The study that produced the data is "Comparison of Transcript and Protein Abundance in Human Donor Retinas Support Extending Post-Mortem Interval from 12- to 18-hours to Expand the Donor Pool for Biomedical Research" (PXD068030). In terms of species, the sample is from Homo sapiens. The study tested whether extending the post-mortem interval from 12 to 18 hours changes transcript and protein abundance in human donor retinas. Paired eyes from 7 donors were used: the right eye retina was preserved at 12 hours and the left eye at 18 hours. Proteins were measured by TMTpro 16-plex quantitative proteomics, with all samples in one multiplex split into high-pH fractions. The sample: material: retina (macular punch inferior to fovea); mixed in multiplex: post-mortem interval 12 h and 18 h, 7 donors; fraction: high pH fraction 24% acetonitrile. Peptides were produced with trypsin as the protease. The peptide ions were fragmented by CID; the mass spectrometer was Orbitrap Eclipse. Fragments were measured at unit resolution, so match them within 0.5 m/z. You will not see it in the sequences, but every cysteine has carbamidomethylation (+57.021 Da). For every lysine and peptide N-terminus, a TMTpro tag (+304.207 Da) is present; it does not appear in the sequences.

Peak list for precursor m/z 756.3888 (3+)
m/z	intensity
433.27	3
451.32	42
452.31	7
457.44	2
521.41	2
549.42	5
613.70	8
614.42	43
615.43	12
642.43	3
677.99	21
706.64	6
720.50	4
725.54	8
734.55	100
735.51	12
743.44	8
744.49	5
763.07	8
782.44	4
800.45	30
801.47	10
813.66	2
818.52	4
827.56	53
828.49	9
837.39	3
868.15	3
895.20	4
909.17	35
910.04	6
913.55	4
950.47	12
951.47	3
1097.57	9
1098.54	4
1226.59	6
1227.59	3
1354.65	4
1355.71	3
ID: QN[Deamidated]CELFEQLGEYK - probable, 90%
Mods: deamidation on N2
Chemical formula: C88[13C]14H157N19[15N]4O32S
Mass error: +0.4 ppm
Bonds covered: 9 of 12
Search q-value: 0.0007
Protein match: Albumin (ALB, P02768)
Residues: 414-426
Observed mass: 2266.145 Da
Peaks accounted for:
y1 451.32
y2 614.42
y3 743.44
y4 800.45
y5 913.55
y5(2+) 457.44
y6(2+) 521.41
b4 837.39
b5 950.47
b6 1097.57
b6(2+) 549.42
b7 1226.59
b7(2+) 613.70
b8 1354.65
b8(2+) 677.99
b9(2+) 734.55
b10(2+) 763.07
b11(2+) 827.56
b12(2+) 909.17
y4-H2O 782.44
b9-H2O(2+) 725.54
b11-H2O(2+) 818.52
y1 13C 452.31
y2 13C 615.43
y3 13C 744.49
y4 13C 801.47
b5 13C 951.47
b6 13C 1098.54
b7 13C 1227.59
b8 13C 1355.71